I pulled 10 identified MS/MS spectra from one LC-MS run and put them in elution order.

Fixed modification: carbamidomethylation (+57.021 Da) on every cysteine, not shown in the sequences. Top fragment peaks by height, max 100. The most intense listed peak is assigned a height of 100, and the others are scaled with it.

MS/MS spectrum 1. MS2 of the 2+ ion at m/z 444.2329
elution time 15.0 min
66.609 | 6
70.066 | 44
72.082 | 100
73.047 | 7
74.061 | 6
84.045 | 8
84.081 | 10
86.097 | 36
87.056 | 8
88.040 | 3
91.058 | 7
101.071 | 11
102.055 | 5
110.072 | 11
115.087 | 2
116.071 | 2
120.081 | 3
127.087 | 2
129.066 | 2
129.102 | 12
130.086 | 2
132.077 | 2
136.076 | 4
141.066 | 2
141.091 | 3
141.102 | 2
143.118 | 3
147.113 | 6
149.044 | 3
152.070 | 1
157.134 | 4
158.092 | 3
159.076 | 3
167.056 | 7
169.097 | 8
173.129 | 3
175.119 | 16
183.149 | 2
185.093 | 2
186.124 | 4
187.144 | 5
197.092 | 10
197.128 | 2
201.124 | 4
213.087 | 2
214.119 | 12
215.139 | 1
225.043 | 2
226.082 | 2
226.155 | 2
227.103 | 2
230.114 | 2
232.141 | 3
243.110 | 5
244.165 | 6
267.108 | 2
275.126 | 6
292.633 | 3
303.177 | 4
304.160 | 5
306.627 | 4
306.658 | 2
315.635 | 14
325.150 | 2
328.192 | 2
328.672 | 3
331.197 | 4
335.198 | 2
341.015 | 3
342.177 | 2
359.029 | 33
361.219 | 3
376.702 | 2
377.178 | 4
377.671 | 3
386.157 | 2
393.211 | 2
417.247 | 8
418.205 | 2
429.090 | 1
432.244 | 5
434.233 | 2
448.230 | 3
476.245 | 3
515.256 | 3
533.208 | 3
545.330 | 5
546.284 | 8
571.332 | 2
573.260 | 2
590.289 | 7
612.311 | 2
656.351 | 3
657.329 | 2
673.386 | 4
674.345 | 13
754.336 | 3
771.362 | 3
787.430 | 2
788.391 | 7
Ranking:
1. VNQELER | confident, 99%
Modifications: none | Elemental formula: C36H62N12O14 | Share of listed intensity explained: 43%
Peaks accounted for: y1 (175.12), y2 (304.16), y3 (417.25), y4 (546.28), y5 (674.35), y6 (788.39), b2 (214.12), b3 (342.18), y1-NH3 (158.09), y5-NH3 (657.33), y5-H2O 2+ (328.67), y6-NH3 (771.36), b2-NH3 (197.09), b3-NH3 (325.15), a2 (186.12), Imm-V (72.08), Imm-E-H2O (84.05), Imm-L/I (86.10), Imm-N (87.06), Imm-Q (101.07), Imm-E (102.06)
Apparently also in the isolation window: VNQITSPK/2 at m/z 443.75, with y1 (147.11), y2 (244.17), y3 (331.20), y4 (432.24), y5 (545.33), y6 (673.39), y7 (787.43)

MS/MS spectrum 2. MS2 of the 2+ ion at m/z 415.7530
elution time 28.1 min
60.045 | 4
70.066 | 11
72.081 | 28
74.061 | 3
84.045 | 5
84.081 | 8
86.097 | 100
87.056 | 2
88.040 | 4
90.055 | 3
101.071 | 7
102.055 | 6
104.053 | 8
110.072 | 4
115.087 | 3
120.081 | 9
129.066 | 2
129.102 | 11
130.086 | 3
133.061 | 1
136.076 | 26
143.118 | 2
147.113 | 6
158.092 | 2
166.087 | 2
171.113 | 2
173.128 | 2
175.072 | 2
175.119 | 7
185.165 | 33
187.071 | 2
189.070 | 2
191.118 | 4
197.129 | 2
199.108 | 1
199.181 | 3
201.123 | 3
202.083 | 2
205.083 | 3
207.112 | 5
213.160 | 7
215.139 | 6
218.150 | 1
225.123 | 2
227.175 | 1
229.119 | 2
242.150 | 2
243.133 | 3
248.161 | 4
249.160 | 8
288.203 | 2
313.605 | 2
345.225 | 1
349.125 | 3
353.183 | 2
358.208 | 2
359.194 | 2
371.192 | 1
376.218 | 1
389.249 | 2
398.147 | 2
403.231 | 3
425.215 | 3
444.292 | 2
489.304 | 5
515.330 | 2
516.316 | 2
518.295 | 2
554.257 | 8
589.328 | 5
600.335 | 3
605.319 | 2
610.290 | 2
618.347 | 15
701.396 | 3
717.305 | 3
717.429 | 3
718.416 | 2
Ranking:
1. LVELQTK | confident, 98%
Modifications: none | Elemental formula: C37H67N9O12 | Share of listed intensity explained: 59%
Peaks accounted for: y1 (147.11), y2 (248.16), y3 (376.22), y4 (489.30), y5 (618.35), b2 (213.16), y1-H2O (129.10), y1-NH3 (130.09), y3-H2O (358.21), y3-NH3 (359.19), y5-H2O (600.34), a2 (185.17), VE-CO internal (201.12), EL-CO internal (215.14), EL-H2O internal (225.12), VE internal (229.12), LQ internal (242.15), EL internal (243.13), ELQ-H2O internal (353.18), ELQ internal (371.19), Imm-V (72.08), Imm-T (74.06), Imm-E-H2O (84.05), Imm-K-NH3 (84.08), Imm-L/I (86.10), Imm-Q (101.07), Imm-E (102.06)

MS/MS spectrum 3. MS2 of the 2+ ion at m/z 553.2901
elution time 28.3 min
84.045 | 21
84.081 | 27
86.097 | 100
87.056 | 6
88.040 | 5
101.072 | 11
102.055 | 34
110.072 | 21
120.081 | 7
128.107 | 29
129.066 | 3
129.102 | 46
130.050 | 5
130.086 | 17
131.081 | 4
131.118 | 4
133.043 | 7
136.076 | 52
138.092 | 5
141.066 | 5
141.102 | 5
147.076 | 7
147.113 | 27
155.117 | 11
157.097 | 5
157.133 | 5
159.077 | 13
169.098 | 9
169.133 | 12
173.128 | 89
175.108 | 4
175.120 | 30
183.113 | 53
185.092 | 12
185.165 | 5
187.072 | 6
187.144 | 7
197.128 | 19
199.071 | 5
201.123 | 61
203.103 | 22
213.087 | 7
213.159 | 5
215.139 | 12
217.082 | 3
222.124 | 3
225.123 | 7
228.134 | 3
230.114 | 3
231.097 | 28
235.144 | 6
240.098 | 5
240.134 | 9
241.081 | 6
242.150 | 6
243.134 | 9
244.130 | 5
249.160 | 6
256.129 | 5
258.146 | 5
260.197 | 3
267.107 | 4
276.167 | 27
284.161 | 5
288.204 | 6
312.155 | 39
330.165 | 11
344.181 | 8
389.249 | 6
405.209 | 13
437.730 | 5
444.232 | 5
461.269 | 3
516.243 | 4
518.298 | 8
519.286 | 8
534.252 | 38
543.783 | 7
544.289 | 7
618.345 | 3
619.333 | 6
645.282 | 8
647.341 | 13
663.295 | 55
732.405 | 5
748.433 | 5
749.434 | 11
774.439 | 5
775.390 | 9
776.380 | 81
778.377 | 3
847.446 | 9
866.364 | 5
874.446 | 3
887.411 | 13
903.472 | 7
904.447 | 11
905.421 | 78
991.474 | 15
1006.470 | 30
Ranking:
1. TTEALESQVK | probable, 90%
Modifications: none | Elemental formula: C46H80N12O19 | Share of listed intensity explained: 22%
Peaks accounted for: y1 (147.11), y4 (461.27), y7 (774.44), y8 (903.47), b2 (203.10), y1-H2O (129.10), y1-NH3 (130.09), b2-H2O (185.09), a2 (175.11), prec-H2O 2+ (544.29), Imm-E-H2O (84.05), Imm-K-NH3 (84.08), Imm-L/I (86.10), Imm-Q (101.07), Imm-E (102.06)

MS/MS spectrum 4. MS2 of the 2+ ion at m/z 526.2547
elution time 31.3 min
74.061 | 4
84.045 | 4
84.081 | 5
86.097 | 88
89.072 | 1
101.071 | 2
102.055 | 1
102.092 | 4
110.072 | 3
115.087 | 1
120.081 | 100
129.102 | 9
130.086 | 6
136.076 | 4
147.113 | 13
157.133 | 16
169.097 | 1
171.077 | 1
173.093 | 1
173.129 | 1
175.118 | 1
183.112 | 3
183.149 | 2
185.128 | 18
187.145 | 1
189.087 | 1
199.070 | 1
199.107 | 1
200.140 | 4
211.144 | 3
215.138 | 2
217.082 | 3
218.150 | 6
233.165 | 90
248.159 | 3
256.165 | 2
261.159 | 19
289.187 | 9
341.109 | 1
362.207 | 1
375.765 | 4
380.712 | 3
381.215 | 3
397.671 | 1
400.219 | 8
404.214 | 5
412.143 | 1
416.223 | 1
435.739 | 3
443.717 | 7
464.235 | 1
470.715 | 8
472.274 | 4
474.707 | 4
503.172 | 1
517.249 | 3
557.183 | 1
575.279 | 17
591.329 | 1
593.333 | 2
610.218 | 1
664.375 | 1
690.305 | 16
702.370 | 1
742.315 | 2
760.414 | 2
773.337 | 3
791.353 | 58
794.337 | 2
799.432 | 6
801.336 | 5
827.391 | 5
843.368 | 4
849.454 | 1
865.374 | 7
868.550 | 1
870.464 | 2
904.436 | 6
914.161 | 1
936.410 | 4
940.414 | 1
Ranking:
1. FLTDGNDAAK | confident, 99%
Modifications: none | Elemental formula: C45H70N12O17 | Share of listed intensity explained: 74%
Peaks accounted for: y1 (147.11), y2 (218.15), y3 (289.19), y4 (404.21), y6 (575.28), y7 (690.31), y8 (791.35), y9 (904.44), b2 (261.16), b3 (362.21), y1-H2O (129.10), y1-NH3 (130.09), y2-H2O (200.14), y8-H2O (773.34), y9-H2O 2+ (443.72), a2 (233.17), prec-H2O 2+ (517.25), LT-CO internal (187.15), TD-CO internal (189.09), TD-H2O internal (199.07), LT internal (215.14), TD internal (217.08), Imm-T (74.06), Imm-K-NH3 (84.08), Imm-L/I (86.10), Imm-F (120.08)

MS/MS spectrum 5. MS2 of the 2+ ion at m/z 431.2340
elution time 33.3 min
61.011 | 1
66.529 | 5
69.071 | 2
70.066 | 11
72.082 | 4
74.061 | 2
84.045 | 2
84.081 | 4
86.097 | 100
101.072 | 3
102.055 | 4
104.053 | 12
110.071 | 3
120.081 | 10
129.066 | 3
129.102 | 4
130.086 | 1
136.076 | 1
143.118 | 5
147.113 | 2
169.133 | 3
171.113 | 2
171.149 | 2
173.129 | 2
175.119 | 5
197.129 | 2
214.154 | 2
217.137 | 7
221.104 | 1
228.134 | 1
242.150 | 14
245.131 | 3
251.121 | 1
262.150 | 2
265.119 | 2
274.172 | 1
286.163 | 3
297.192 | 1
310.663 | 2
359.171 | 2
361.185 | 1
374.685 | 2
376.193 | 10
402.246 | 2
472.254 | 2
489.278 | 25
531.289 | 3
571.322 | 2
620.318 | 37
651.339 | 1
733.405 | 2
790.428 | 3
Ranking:
1. AGIMLNSR | confident, 99%
Modifications: none | Elemental formula: C35H64N12O11S | Share of listed intensity explained: 74%
Peaks accounted for: y1 (175.12), y2 (262.15), y3 (376.19), y4 (489.28), y5 (620.32), y5 2+ (310.66), y6 (733.41), y7 (790.43), b2 (129.07), b3 (242.15), y3-NH3 (359.17), y4-NH3 (472.25), a2 (101.07), a3 (214.15), GI-CO internal (143.12), GI internal (171.11), IM-CO internal (217.14), LN internal (228.13), IM internal (245.13), Imm-L/I (86.10), Imm-M (104.05)

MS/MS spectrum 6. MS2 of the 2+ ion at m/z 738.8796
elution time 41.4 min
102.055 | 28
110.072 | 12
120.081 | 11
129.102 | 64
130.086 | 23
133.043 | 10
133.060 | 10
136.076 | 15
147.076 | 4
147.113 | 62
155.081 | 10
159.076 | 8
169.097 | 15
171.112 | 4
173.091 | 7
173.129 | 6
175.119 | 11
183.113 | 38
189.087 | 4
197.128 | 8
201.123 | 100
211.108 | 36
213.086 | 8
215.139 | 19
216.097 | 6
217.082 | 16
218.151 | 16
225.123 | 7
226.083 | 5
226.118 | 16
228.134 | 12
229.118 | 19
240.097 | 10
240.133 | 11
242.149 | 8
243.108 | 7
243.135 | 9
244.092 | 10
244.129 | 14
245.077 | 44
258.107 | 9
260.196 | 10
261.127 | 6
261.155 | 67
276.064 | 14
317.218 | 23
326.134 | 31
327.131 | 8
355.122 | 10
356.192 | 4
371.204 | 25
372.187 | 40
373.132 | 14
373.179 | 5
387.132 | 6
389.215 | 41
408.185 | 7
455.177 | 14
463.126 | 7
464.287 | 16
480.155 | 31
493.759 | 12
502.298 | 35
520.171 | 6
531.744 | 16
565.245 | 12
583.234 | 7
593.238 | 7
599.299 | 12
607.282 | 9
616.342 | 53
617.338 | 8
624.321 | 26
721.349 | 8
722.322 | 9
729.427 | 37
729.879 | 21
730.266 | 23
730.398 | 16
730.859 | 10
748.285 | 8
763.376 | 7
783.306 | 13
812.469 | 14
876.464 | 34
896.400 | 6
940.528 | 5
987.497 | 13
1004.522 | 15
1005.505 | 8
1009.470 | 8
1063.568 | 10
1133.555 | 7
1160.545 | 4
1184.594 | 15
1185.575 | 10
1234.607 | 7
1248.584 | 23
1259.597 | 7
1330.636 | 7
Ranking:
1. ELESTDLRSEVAK | probable, 90%
Modifications: none | Elemental formula: C61H105N17O25 | Share of listed intensity explained: 24%
Peaks accounted for: y1 (147.11), y2 (218.15), y3 (317.22), y11 (1234.61), b2 (243.14), b10 (1160.55), b11 (1259.60), b12 (1330.64), y1-H2O (129.10), y1-NH3 (130.09), y2-NH3 (201.12), b2-H2O (225.12), a1 (102.06), a2 (215.14), prec-H2O 2+ (729.88)
Apparently also in the isolation window: EVDEQM(+15.99)LNIQNK/2 at m/z 738.85, with b2 (229.12), y2 (261.16), y3 (389.22), y4 (502.30), y5 (616.34), y6 (729.43), b6 (748.29), y7 (876.46), y8 (1004.52), y9 (1133.56), y10 (1248.58)

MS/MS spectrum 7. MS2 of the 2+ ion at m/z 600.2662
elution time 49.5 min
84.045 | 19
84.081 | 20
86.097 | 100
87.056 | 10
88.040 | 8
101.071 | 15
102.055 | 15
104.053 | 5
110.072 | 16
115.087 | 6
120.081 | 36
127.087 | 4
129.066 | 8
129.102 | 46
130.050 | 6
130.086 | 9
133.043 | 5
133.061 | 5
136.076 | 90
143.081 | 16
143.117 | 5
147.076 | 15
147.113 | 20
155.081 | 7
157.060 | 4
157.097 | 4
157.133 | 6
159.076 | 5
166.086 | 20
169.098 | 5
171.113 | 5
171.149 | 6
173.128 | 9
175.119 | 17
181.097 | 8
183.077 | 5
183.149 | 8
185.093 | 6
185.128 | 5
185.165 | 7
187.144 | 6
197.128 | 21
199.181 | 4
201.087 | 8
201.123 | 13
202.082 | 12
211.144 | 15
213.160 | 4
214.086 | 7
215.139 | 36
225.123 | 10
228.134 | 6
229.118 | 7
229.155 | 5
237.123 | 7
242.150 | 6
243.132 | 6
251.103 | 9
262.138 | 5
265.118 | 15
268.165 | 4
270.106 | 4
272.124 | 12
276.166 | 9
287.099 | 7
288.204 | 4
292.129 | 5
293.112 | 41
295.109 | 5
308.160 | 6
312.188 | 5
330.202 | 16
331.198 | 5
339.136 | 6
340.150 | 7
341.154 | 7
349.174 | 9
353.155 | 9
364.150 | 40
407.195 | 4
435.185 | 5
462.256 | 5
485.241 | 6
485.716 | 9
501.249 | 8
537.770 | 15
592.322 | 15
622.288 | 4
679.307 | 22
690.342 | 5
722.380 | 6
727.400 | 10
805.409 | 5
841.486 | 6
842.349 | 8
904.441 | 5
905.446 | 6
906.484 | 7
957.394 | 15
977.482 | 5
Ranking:
1. EIDYGCLSDK | confident, 99%
Modifications: only the fixed ones | Elemental formula: C50H78N12O20S | Share of listed intensity explained: 38%
Peaks accounted for: y1 (147.11), y2 (262.14), y3 (349.17), y4 (462.26), y5 (622.29), y6 (679.31), y8 (957.39), b2 (243.13), y1-H2O (129.10), y1-NH3 (130.09), b2-H2O (225.12), b3-H2O (340.15), a1 (102.06), a2 (215.14), Imm-E-H2O (84.05), Imm-K-NH3 (84.08), Imm-L/I (86.10), Imm-D (88.04), Imm-C(cam) (133.04), Imm-Y (136.08)

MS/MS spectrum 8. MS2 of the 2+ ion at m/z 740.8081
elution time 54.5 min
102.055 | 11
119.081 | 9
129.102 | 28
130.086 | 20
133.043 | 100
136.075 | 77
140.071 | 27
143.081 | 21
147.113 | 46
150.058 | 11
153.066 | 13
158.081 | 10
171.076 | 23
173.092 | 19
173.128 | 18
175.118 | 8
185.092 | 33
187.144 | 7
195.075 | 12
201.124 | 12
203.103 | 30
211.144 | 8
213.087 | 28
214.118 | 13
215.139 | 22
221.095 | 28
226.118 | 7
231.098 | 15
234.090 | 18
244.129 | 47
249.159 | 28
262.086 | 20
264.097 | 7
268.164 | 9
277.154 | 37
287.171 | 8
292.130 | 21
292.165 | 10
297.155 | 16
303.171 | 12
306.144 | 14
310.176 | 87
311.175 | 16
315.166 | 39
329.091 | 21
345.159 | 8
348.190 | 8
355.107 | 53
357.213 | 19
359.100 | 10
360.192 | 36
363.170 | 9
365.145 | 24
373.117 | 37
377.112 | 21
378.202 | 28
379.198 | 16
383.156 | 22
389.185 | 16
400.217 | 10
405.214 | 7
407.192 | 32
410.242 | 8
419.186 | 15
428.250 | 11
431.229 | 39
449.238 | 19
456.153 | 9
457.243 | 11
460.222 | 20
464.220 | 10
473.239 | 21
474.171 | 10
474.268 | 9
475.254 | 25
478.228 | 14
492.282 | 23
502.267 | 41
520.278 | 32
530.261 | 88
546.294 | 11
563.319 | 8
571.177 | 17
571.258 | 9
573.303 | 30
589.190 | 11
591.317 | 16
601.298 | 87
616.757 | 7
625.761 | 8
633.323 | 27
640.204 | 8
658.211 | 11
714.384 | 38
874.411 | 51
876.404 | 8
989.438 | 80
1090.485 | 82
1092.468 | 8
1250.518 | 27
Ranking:
1. ETCTDCLAGYYK | confident, 99%
Modifications: only the fixed ones | Elemental formula: C62H93N15O23S2 | Share of listed intensity explained: 45%
Peaks accounted for: y1 (147.11), y2 (310.18), y3 (473.24), y4 (530.26), y5 (601.30), y6 (714.38), y7 (874.41), y8 (989.44), y9 (1090.49), y10 (1250.52), y10 2+ (625.76), b2 (231.10), y1-H2O (129.10), y1-NH3 (130.09), y2-H2O (292.17), y10-H2O 2+ (616.76), b2-H2O (213.09), b3-H2O (373.12), b5-H2O (589.19), a1 (102.06), a2 (203.10), AGY internal (292.13), CLA internal (345.16), CTD-H2O internal (359.10), CTD internal (377.11), LAGY internal (405.21), Imm-C(cam) (133.04), Imm-Y (136.08)

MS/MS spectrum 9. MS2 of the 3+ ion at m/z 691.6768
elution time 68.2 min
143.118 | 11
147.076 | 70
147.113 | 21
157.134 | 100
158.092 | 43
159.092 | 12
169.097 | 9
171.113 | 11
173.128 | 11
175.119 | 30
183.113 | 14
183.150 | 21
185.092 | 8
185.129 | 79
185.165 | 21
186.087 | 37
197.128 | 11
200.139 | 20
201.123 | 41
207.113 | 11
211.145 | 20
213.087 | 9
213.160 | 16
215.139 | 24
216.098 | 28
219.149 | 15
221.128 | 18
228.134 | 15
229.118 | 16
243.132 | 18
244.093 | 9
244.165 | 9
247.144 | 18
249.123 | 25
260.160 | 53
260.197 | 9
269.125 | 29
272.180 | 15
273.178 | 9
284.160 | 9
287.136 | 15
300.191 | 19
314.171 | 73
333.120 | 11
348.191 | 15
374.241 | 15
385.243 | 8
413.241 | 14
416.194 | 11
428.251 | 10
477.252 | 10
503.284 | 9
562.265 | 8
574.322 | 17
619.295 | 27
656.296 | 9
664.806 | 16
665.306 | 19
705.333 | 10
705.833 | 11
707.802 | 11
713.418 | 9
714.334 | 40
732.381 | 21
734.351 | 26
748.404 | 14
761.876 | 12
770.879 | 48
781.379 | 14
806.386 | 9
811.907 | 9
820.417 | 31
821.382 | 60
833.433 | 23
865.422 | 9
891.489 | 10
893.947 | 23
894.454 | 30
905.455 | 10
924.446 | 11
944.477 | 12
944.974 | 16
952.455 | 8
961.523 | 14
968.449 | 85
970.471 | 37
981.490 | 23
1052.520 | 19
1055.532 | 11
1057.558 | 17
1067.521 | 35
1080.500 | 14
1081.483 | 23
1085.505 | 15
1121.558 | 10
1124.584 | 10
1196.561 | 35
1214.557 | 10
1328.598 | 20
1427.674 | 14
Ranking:
1. NATFVIVNEDHTLGNCIR | confident, 99%
Modifications: only the fixed ones | Elemental formula: C88H141N27O29S | Share of listed intensity explained: 33%
Peaks accounted for: y1 (175.12), y5 (619.30), y6 (732.38), y7 (833.43), y8 (970.47), y9 (1085.51), y10 (1214.56), y11 (1328.60), y11 2+ (664.81), y12 (1427.67), y12 2+ (714.33), y13 2+ (770.88), y14 2+ (820.42), y15 2+ (893.95), y16 2+ (944.48), b2 (186.09), b3 (287.14), y9-H2O (1067.52), y10-H2O (1196.56), y11-NH3 2+ (656.30), y12-H2O 2+ (705.33), y12-NH3 2+ (705.83), y13-H2O 2+ (761.88), y14-NH3 2+ (811.91), b3-H2O (269.13), b4-H2O (416.19), a2 (158.09), TFV internal (348.19), y11 2+ iso1 (665.31), y15 2+ iso1 (894.45), y16 2+ iso1 (944.97)
Apparently also in the isolation window: AIEVFSCAENLK/2 at m/z 690.85, with y1 (147.11), b2 (185.13), y2 (260.20), b3 (314.17), y3 (374.24), b4 (413.24), y4 (503.28), y5 (574.32), y6 (734.35), y7 (821.38), y8 (968.45)

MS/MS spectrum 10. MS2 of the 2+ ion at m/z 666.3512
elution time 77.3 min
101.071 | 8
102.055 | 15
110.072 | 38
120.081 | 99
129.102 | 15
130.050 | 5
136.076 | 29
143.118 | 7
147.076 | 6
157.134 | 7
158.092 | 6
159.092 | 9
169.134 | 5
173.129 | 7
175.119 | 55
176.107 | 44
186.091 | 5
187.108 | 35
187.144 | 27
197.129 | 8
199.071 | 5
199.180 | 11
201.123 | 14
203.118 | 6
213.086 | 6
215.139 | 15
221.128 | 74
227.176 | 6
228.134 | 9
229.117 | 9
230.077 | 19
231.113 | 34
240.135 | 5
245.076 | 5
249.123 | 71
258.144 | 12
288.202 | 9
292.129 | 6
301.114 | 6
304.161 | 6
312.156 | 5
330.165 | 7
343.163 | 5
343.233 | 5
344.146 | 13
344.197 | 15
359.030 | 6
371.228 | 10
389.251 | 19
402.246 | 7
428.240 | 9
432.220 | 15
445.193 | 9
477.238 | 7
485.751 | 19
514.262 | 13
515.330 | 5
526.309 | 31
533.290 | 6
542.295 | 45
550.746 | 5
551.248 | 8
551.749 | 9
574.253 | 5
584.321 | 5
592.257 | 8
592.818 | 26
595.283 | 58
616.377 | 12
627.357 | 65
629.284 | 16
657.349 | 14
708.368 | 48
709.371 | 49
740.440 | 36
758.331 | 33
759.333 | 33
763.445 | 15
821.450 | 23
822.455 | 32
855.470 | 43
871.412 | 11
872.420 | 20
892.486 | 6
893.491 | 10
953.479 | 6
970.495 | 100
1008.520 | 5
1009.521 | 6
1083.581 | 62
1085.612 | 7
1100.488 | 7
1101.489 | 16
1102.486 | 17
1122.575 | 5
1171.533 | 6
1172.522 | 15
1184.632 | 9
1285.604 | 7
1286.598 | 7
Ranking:
1. FTIDDITHTLR | confident, 99%
Modifications: none | Elemental formula: C59H94N16O19 | Share of listed intensity explained: 54%
Peaks accounted for: y1 (175.12), y2 (288.20), y3 (389.25), y4 (526.31), y5 (627.36), y6 (740.44), y7 (855.47), y7 2+ (428.24), y8 (970.50), y8 2+ (485.75), y9 (1083.58), y9 2+ (542.30), y10 (1184.63), y10 2+ (592.82), b2 (249.12), b4 (477.24), b5 (592.26), y1-NH3 (158.09), y9-H2O 2+ (533.29), b2-H2O (231.11), b3-H2O (344.20), b5-H2O (574.25), a2 (221.13), prec-H2O 2+ (657.35), TI-CO internal (187.14), TI-H2O internal (197.13), ID-CO internal (201.12), TI internal (215.14), ID internal (229.12), TID-H2O internal (312.16), TID internal (330.17), IDD internal (344.15), TIDD internal (445.19), Imm-H (110.07), Imm-F (120.08)

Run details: Organism: Giardia lamblia ATCC 50803. Proteomic comparison of two UV-mutagenesis-derived, in vitro selected metronidazole-resistant Giardia intestinalis lines (M1, M2) and a spontaneous sensitive revertant (M1NR) with their parental line WB-C6, to find changes underlying metronidazole resistance. Four replicates per line were grown without metronidazole; M1 was also grown with 20 µM metronidazole. Digest: trypsin. Run on Q Exactive Plus, fragmented with HCD.